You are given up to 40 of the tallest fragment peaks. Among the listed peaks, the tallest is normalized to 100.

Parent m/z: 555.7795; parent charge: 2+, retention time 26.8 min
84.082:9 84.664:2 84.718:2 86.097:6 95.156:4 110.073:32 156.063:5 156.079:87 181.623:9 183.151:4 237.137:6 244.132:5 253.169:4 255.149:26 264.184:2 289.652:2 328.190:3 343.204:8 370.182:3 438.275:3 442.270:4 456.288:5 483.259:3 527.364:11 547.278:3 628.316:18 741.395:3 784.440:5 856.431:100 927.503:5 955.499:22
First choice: LRENDLDVH, very high, 98%
Calculated mass: 1109.5465 Da
Backbone bonds with an ion: 4 of 8
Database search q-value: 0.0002
Termini: one end was not made by the enzyme
Stretches of unproven order: L1-D5
Peak labels:
mz,ion
156.079,y1
255.149,y2
370.182,y3
483.259,y4
628.316,b5
741.395,b6
856.431,b7
955.499,b8
237.137,y2-H2O
253.169,b2-NH3
927.503,a8
547.278,precursor-NH3(2+)
328.190,internal LDV
86.097,imm(L/I)
110.073,imm(H)

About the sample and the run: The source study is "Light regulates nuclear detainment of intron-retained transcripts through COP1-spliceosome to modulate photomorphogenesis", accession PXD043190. Organism of origin: Arabidopsis thaliana. The sample: genotype: DCS2 overexpression (YFP tag); treatment: immunoprecipitation bait DCS2 (YFP tag). Digestion was done with trypsin. MS2 spectra: HCD, acquired on Orbitrap Fusion.